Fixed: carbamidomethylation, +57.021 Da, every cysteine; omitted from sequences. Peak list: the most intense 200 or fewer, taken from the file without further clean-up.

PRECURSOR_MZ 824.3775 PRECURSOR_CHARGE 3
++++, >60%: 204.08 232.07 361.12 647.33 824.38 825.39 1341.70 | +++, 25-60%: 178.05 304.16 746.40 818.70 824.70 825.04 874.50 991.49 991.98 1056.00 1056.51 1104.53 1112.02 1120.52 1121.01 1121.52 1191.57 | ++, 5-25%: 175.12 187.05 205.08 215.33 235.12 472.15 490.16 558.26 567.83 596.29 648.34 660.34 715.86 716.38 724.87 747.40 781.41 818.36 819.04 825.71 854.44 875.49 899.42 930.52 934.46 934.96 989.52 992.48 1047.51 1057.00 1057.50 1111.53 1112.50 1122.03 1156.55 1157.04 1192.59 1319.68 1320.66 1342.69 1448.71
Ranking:
#1 CAEENCFIQKSDDKVTLEER (prob. 99%)
PTMs: only the fixed ones
Chemical formula: C101H163N29O39S2
Calculated monoisotopic mass: 2470.1104 Da
Mass error: +0.1 ppm
Share of listed intensity explained: 62%
Bonds covered: 14 of 19
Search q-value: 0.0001
Species: Homo sapiens
Neutral mass: 2470.111 Da
Order taken from the database: C1-A2, F7-Q9, T16-E18
Interpreted peaks:
m/z 175.12: y1
m/z 204.08: a2
m/z 205.08: a2+i
m/z 232.07: b2
m/z 304.16: y2
m/z 361.12: b3
m/z 472.15: b4-H2O
m/z 490.16: b4
m/z 596.29: y10^2
m/z 647.33: y5
m/z 648.34: y5+i
m/z 660.34: y11^2
m/z 715.86: y12-NH3^2
m/z 746.40: y6
m/z 818.36: p-H2O^3
m/z 818.70: p-H2O^3+i
m/z 819.04: p-H2O^3+2i
m/z 824.38: p^3
m/z 854.44: y14^2
m/z 874.50: y7
m/z 875.49: y7+i
m/z 934.46: y15^2
m/z 934.96: y15^2+i
m/z 989.52: y8
m/z 991.49: y16^2
m/z 1047.51: y17-NH3^2
m/z 1056.00: y17^2
m/z 1056.51: y17^2+i
m/z 1104.53: y9
m/z 1111.53: y18-H2O^2
m/z 1112.02: y18-NH3^2
m/z 1120.52: y18^2
m/z 1191.57: y10
m/z 1319.68: y11

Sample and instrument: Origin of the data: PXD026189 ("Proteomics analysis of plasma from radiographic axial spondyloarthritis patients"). Source species: Homo sapiens. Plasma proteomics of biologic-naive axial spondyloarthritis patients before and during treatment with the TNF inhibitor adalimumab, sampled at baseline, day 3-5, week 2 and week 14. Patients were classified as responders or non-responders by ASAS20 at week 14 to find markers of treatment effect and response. The peptides result from digestion with trypsin. Source instrument: Q Exactive HF.